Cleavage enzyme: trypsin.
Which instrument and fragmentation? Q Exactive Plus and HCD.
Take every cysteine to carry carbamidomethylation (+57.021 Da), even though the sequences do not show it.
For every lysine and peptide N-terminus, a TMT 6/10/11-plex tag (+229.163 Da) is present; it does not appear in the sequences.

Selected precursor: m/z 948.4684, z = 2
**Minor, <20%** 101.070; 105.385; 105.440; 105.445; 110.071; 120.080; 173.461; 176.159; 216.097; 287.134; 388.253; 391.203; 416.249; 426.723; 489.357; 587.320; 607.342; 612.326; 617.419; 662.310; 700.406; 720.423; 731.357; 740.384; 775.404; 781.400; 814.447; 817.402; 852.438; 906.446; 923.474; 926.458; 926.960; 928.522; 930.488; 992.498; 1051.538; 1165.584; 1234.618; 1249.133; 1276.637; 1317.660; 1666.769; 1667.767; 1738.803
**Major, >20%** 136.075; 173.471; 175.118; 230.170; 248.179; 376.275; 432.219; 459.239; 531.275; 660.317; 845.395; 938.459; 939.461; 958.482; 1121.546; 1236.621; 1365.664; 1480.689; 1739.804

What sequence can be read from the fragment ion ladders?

The precursor has m/z 948.4684 and charge 2+, which gives a neutral mass of 1894.922 Da.

Reading the y ions from the C-terminus, with water plus a proton (19.018) as the start:
y1 175.118: +156.100 = R
y3 432.219: +257.101 = tentatively A + W, or C(+57.02) + P, or E + Q, order unknown
y5 662.310: +230.091 = tentatively E + T, or M + V, order unknown
y7 938.459: +276.149 = tentatively L/I + Y, order unknown
y8 1051.538: +113.079 = L/I
y9 1165.584: +114.046 = N
y10 1236.621: +71.037 = A
y11 1365.664: +129.043 = E
y12 1480.689: +115.025 = D
The whole peptide (MH+) lies 415.24 above the last y ion, matching W with the terminal +229.16

We read the b series from the N-terminus, starting from a proton (1.007):
b1 416.249: +415.242 = W with the terminal +229.16
b2 531.275: +115.026 = D
b3 660.317: +129.042 = E
b4 731.357: +71.040 = A
b5 845.395: +114.038 = N
b6 958.482: +113.087 = L/I
b7 1121.546: +163.064 = Y
b8 1234.618: +113.072 = L/I

What the steps support is WDEANLYL<230.091><257.101>R; they leave the rest open. Each L may be isoleucine.

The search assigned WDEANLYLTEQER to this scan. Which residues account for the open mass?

230.091: TE, 230.090 by calculation
257.101: QE, 257.101 by calculation
The whole peptide comes to 1894.926 Da, against 1894.922 measured.

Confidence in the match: 99%
Peak annotations:
ion	m/z
Imm-Q	101.070
Imm-Y	136.075
y1	175.118
whole tag	230.170
y2-NH3	287.134
a1	388.253
b1	416.249
y3	432.219
b2	531.275
b3	660.317
y5	662.310
b4	731.357
a5	817.402
b5	845.395
a6	930.488
y7	938.459
p-H2O²⁺	939.461
b6	958.482
y8	1051.538
b7	1121.546
y9	1165.584
b8	1234.618
y10	1236.621
b9-H2O	1317.660
y11	1365.664
y12	1480.689